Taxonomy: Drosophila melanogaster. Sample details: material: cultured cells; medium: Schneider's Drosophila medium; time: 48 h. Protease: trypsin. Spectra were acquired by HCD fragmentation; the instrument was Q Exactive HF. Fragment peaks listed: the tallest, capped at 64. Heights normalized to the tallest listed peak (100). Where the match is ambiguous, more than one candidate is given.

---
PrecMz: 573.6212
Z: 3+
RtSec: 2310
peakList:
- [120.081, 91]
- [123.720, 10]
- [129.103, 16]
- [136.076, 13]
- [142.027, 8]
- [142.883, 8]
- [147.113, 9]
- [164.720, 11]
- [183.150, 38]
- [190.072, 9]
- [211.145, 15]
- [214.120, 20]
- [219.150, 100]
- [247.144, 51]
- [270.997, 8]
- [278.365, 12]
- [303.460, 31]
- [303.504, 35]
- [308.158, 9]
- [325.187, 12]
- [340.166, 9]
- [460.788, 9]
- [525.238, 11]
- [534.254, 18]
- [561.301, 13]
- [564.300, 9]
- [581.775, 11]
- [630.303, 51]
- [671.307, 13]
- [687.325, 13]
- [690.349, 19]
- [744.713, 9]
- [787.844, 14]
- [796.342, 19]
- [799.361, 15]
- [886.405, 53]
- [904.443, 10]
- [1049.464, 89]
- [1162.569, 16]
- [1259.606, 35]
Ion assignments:
147.113  y1 +K
534.254  y5
671.307  y6 +H
799.361  y7 +Q
886.405  y8 +S
1049.464  y9 +Y
525.238  y9²⁺
1162.569  y10 +I
581.775  y10²⁺
1259.606  y11 +P
630.303  y11²⁺
687.325  y12²⁺ +N
247.144  b2 +FV
129.103  y1-H2O
219.150  a2
183.150  internal-PI-CO
211.145  internal-PI
214.120  internal-VN
325.187  internal-NPI
120.081  Imm-F
136.076  Imm-Y
Suggested sequence: FVVNPIYSQHTNGDK (secure)
Modified residues: none
Explained intensity: 73%
Bond coverage: 10 of 14
Protein: Pre-rRNA-processing protein TSR1 homolog (Tsr1, Q9VP47)
Neutral mass: 1717.842 Da
Stretches of unproven order: F1-V2, T11-D14